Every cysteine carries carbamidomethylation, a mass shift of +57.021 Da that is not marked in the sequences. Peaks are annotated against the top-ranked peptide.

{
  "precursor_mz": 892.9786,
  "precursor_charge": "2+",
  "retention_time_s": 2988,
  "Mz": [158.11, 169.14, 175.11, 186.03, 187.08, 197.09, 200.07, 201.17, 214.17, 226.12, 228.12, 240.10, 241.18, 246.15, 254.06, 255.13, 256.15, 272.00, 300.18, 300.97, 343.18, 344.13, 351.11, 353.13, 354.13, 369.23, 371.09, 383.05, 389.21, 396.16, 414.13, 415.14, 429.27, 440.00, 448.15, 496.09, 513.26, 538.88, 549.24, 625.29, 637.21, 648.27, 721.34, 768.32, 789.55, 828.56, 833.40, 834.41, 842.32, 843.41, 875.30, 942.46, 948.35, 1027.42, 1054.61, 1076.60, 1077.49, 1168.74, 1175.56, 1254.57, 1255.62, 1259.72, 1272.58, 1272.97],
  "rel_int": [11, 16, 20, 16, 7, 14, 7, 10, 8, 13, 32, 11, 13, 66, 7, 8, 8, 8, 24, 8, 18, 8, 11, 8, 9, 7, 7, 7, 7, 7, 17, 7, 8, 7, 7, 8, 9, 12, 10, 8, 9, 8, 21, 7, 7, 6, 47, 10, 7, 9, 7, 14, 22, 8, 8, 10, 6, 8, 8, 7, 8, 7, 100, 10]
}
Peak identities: y1 (175.11) | y2 (246.15) | y4 (448.15) | y5 (549.24) | y6 (648.27) | y8 (833.40) | y9 (948.35) | y10 (1076.60) | y10^2 (538.88) | y11 (1175.56) | y12 (1272.58) | b2 (187.08) | b3 (300.18) | b4 (414.13) | b5 (513.26) | y1-NH3 (158.11) | y2-H2O (228.12) | y3-H2O (343.18) | y12-H2O (1254.57) | y12-NH3 (1255.62) | b2-H2O (169.14) | b4-H2O (396.16) | a3 (272.00) | y8+i (834.41) | y10+i (1077.49)
Matches:
- ADLNVPVKDGKVTSDAR | 99%
Molecular formula: C75H129N23O27; Explained intensity: 58%; Backbone bonds with an ion: 13 of 16; Precursor neutral mass: 1783.943 Da; Order not shown by the fragments: A1-D2, G10-K11, S14-D15

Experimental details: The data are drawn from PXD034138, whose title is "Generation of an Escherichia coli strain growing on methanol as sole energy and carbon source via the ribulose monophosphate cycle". The specimen is from Escherichia coli. Recorded for this sample: material: cells. The enzyme used for digestion was trypsin. Instrument of acquisition: Orbitrap Fusion Lumos. Fragment tolerance: 0.5 m/z.